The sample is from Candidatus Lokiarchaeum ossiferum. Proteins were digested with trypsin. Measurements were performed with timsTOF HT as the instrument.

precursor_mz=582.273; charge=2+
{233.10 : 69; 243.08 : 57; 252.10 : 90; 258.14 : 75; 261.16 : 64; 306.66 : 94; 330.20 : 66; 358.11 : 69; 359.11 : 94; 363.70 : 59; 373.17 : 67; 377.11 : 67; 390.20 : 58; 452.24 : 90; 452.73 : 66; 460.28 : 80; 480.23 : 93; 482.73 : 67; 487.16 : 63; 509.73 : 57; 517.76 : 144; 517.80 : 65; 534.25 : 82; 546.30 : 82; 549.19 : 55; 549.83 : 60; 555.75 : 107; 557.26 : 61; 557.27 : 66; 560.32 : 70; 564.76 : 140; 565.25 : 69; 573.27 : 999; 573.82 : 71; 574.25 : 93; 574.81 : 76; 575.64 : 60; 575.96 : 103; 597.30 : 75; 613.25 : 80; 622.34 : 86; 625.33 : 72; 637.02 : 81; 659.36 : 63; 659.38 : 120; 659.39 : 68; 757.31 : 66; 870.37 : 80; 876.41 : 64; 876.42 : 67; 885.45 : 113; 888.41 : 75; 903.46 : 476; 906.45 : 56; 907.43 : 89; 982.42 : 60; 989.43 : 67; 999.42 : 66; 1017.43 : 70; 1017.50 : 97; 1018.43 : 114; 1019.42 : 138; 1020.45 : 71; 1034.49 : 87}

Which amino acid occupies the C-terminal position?
It is lysine (K).

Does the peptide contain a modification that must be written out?
No modifications to list.

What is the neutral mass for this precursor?
The value is 1162.531 Da, the product of (m/z − 1.00728) and 2.

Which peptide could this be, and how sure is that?
EMDELRNEK
Est. probability: 99%

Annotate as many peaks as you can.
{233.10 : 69 a2; 243.08 : 57 b2-H2O; 252.10 : 90 ?; 258.14 : 75 y2-H2O; 261.16 : 64 ?; 306.66 : 94 ?; 330.20 : 66 y5²⁺; 358.11 : 69 b3-H2O; 359.11 : 94 ?; 363.70 : 59 ?; 373.17 : 67 y3-NH3; 377.11 : 67 ?; 390.20 : 58 y3; 452.24 : 90 y7²⁺; 452.73 : 66 ?; 460.28 : 80 ?; 480.23 : 93 ?; 482.73 : 67 ?; 487.16 : 63 b4-H2O; 509.73 : 57 ?; 517.76 : 144 y8²⁺; 517.80 : 65 ?; 534.25 : 82 ?; 546.30 : 82 y4; 549.19 : 55 ?; 549.83 : 60 ?; 555.75 : 107 ?; 557.26 : 61 ?; 557.27 : 66 ?; 560.32 : 70 ?; 564.76 : 140 ?; 565.25 : 69 ?; 573.27 : 999 parent-H2O²⁺; 573.82 : 71 ?; 574.25 : 93 ?; 574.81 : 76 ?; 575.64 : 60 ?; 575.96 : 103 ?; 597.30 : 75 ?; 613.25 : 80 ?; 622.34 : 86 ?; 625.33 : 72 ?; 637.02 : 81 ?; 659.36 : 63 ?; 659.38 : 120 y5; 659.39 : 68 ?; 757.31 : 66 b6-NH3; 870.37 : 80 b7-H2O; 876.41 : 64 ?; 876.42 : 67 ?; 885.45 : 113 y7-H2O; 888.41 : 75 ?; 903.46 : 476 y7; 906.45 : 56 ?; 907.43 : 89 ?; 982.42 : 60 ?; 989.43 : 67 ?; 999.42 : 66 b8-H2O; 1017.43 : 70 b8; 1017.50 : 97 ?; 1018.43 : 114 ?; 1019.42 : 138 ?; 1020.45 : 71 ?; 1034.49 : 87 y8}

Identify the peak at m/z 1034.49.
Identity of m/z 1034.49: y8 - the last 8 residues (MDELRNEK), charge 1+.

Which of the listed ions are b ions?
b8.

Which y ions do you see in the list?
y3, y4, y5, y7 and y8.

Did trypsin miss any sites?
Yes, 1; the enzyme did not cut after R6.